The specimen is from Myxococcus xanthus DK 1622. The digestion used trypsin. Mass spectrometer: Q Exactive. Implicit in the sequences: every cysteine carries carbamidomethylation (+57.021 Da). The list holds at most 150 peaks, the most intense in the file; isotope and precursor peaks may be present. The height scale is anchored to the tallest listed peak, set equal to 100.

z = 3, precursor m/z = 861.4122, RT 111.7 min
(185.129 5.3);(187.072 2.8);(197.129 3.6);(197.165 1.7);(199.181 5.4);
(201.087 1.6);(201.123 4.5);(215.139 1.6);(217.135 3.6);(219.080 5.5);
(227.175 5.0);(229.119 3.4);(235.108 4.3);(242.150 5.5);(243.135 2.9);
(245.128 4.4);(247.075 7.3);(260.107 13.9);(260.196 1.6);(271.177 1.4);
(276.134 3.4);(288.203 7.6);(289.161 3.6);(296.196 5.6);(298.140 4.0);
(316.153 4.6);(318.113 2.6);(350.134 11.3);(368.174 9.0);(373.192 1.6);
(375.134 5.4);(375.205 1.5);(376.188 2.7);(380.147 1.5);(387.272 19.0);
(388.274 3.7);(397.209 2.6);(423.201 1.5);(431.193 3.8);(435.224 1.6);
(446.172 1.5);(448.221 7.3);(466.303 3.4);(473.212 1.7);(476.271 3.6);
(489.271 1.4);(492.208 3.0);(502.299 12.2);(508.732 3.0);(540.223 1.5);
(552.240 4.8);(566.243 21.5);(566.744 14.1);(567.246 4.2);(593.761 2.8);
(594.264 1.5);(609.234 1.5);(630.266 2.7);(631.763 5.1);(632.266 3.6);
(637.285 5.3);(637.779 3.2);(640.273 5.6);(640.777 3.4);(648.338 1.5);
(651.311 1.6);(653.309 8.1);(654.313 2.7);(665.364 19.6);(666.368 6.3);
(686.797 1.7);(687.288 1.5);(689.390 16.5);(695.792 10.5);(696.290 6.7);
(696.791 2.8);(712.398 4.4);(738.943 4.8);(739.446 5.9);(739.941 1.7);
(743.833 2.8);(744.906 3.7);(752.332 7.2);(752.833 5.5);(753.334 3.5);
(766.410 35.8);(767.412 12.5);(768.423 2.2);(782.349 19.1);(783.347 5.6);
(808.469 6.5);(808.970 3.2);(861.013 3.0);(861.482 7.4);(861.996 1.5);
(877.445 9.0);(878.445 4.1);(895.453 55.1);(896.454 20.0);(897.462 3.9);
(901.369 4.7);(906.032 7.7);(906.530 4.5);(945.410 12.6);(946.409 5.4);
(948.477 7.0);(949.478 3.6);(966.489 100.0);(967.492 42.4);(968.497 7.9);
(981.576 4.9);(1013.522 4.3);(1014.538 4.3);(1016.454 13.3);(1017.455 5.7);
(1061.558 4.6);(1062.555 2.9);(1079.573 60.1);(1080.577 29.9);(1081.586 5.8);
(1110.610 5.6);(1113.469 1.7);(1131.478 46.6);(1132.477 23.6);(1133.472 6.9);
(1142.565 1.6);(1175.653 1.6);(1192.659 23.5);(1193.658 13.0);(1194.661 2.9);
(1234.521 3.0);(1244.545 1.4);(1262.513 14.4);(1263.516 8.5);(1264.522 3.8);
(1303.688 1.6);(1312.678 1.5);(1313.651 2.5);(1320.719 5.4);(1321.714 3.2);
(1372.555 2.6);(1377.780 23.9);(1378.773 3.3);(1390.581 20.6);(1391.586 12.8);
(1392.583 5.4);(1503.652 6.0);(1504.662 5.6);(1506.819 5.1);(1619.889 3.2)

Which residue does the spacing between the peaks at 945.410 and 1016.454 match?
The spacing of 71.044 matches alanine (A), whose residue mass is 71.037.

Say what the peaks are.
y2 (288.203) | y3 (387.272) | y4 (502.299) | y5 (665.364) | y6 (766.410) | y7 (895.453) | y8 (966.489) | y9 (1079.573) | y10 (1192.659) | y11 (1320.719) | b3 (368.174) | b5 (540.223) | b6 (653.309) | b7 (782.349) | b8 (945.410) | b8++ (473.212) | b9 (1016.454) | b9++ (508.732) | b10 (1131.478) | b10++ (566.243) | b11 (1262.513) | b11++ (631.763) | b12 (1390.581) | b12++ (695.792) | b13 (1503.652) | b13++ (752.332) | y2-NH3 (271.177) | y5-NH3 (648.338) | y7-H2O (877.445) | y8-H2O (948.477) | y9-H2O (1061.558) | y11-NH3 (1303.688) | b10-H2O (1113.469) | b12-H2O (1372.555) | a11 (1234.521) | internal LA (185.129) | internal AD (187.072) | internal LL-CO (199.181) | internal AE (201.087) | internal IE-CO (215.139) | internal DM-CO (219.080) | internal LL (227.175) | internal YA (235.108) | internal QL (242.150) | internal IE (243.135) | internal DM (247.075) | internal MQ (260.107) | internal ADM (318.113) | internal YAD (350.134) | internal MQL (373.192) | internal DMQ (375.134) | internal TYD (380.147) | internal HN(+0.98)GI (423.201) | internal ADMQ (446.172) | y3 M+1 (388.274) | b10++ M+1 (566.744) | b10++ M+2 (567.246) | b11++ M+1 (632.266) | b6 M+1 (654.313) | y5 M+1 (666.368) | b12++ M+1 (696.290) | b12++ M+2 (696.791) | b13++ M+1 (752.833) | b13++ M+2 (753.334) | y6 M+1 (767.412) | y6 M+2 (768.423) | b7 M+1 (783.347) | y7-H2O M+1 (878.445) | y7 M+1 (896.454) | y7 M+2 (897.462) | b8 M+1 (946.409) | y8-H2O M+1 (949.478) | y8 M+1 (967.492) | y8 M+2 (968.497) | b9 M+1 (1017.455) | y9-H2O M+1 (1062.555) | y9 M+1 (1080.577) | y9 M+2 (1081.586) | b10 M+1 (1132.477) | b10 M+2 (1133.472) | y10 M+1 (1193.658) | y10 M+2 (1194.661) | b11 M+1 (1263.516) | b11 M+2 (1264.522) | y11 M+1 (1321.714) | b12 M+1 (1391.586) | b12 M+2 (1392.583) | b13 M+1 (1504.662)

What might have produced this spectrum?
MVHN(+0.98)GIEYADMQLLAETYDVLR
Reliability: good, 95%

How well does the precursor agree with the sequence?
Calculated m/z: 861.4137; error: -1.7 ppm.